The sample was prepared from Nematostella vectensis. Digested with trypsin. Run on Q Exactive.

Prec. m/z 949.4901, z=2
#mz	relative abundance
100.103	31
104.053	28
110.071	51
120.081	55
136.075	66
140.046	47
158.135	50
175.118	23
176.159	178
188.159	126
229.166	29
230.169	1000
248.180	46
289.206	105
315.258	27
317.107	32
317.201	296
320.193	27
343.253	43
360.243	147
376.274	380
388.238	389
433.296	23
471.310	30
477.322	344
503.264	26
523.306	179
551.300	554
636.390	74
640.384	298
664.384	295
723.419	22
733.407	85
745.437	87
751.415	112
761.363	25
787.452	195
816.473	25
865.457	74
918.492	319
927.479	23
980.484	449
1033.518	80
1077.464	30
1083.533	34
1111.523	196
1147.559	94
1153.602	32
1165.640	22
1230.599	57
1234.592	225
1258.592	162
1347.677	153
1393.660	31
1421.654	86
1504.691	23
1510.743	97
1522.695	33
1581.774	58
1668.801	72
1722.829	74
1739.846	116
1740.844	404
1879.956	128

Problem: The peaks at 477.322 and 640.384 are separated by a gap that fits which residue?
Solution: Gap of 163.062 observed, consistent with residue mass 163.063 for tyrosine (Y).

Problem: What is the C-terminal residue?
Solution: The residue is lysine (K).

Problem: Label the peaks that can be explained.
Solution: 104.053 [Imm-M], 120.081 [Imm-F], 136.075 [Imm-Y], 230.169 [whole tag], 289.206 [a1], 317.107 [internal SND], 317.201 [b1], 360.243 [a2], 376.274 [y1], 388.238 [b2], 477.322 [y2], 523.306 [a3], 551.300 [b3], 636.390 [a4], 640.384 [y3], 664.384 [b4], 723.419 [a5], 733.407 [b5-H2O], 751.415 [b5], 787.452 [y4], 865.457 [b6], 918.492 [y5], 980.484 [b7], 1033.518 [y6], 1083.533 [a8], 1111.523 [b8], 1147.559 [y7], 1230.599 [a9], 1234.592 [y8], 1258.592 [b9], 1347.677 [y9], 1393.660 [a10], 1421.654 [b10], 1504.691 [b11-H2O], 1510.743 [y10], 1522.695 [b11], 1581.774 [y11]

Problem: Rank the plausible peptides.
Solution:
  [TMT6plex]-SAYLSNDMFYTK[TMT6plex] (confidence 0.99)

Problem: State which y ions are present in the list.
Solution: y1, y2, y3, y4, y5, y6, y7, y8, y9, y10 and y11.

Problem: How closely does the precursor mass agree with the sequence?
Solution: The calculated m/z comes out at 949.4921, for an error of -2.2 ppm.

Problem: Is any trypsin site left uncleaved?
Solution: Zero missed sites.